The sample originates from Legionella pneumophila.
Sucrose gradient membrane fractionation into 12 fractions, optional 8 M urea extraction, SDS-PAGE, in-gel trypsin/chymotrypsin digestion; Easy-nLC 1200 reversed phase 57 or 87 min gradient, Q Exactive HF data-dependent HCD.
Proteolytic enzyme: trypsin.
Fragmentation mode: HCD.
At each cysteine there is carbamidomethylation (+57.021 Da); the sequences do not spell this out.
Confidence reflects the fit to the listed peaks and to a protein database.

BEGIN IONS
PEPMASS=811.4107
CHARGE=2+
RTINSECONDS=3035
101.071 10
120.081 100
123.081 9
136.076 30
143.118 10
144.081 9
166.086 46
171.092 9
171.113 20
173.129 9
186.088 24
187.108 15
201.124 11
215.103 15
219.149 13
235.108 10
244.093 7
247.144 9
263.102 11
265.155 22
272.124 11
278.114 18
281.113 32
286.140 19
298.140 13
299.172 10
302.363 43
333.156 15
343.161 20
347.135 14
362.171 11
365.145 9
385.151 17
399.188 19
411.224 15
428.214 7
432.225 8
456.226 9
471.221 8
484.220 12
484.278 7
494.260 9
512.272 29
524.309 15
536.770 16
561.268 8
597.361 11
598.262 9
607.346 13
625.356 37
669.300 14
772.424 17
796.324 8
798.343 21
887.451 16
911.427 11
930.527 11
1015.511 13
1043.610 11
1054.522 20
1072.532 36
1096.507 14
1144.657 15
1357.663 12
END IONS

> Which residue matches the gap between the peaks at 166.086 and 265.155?
The separation is 99.069, consistent with valine (V) at residue mass 99.068.

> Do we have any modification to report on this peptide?
No, nothing to report.

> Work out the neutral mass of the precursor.
Multiplying (m/z − 1.00728) by 2 gives a neutral mass of 1620.807 Da.

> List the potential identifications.
TPAELIFDQGLGDVF - 99%

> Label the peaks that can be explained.
y1+ 166.086
y2+ 265.155
b4+ 399.188
b5+ 512.272
b6+ 625.356
b7+ 772.424
b8+ 887.451
b9+ 1015.511
b10+ 1072.532
b13+ 1357.663
y2-H2O+ 247.144
y3-H2O+ 362.171
b5-H2O+ 494.260
b6-H2O+ 607.346
b10-H2O+ 1054.522
a2+ 171.113
a5+ 484.278
a6+ 597.361
int(GDV) 272.124
int(LGD) 286.140
int(PAE) 298.140
int(QGL) 299.172
int(GLGD) 343.161
int(PAEL) 411.224
int(PAELI) 524.309
Q immonium 101.071
F immonium 120.081

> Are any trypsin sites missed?
No missed cleavages.

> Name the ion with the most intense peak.
The ion observed at m/z 120.081 is F immonium. It represents the immonium ion of phenylalanine.

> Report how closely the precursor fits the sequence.
Calculation gives m/z 811.4090, hence an error of +2.0 ppm.